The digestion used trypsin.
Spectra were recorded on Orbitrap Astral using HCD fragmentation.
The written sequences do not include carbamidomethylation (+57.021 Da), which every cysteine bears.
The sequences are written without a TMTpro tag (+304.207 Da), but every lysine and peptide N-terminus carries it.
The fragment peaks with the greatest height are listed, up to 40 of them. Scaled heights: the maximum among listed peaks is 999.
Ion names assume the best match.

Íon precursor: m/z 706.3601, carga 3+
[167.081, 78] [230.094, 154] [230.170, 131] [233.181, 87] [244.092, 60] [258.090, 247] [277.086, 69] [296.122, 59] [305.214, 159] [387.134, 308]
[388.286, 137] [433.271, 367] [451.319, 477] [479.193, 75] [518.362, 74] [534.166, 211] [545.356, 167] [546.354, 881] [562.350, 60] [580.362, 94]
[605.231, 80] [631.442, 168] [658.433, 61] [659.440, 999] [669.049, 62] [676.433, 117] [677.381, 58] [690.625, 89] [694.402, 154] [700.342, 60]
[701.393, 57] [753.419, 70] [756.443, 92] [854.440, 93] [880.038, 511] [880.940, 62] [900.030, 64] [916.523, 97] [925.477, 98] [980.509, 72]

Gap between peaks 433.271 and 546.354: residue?
The two peaks differ by 113.083; this matches leucine or isoleucine (L/I), residue mass 113.084.

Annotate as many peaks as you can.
{"451.319": "y1+ +K", "580.362": "y2+ +E", "694.402": "y3+ +N", "854.440": "y4+ +C", "925.477": "y5+ +A", "433.271": "b1+ +Q", "546.354": "b2+ +L", "659.440": "b3+ +L", "916.523": "b5+ +PC", "562.350": "y2-H2O+", "677.381": "y3-NH3+", "518.362": "a2+", "631.442": "a3+", "230.094": "PC-CO internal", "244.092": "NE internal", "258.090": "PC internal", "277.086": "EM[Oxidation] internal", "387.134": "PCE internal", "534.166": "PCEM[Oxidation] internal", "305.214": "cleaved tag"}

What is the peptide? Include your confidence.
QLLPCEM[Oxidation]ACNEK
Posterior probability: 99%

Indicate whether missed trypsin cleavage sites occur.
No.

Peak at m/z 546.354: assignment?
Assignment for m/z 546.354: b2+, i.e. the first 2 residues (QL), charge 1+.

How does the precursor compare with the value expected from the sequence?
The calculated value is m/z 706.3610, and the resulting error is -1.3 ppm.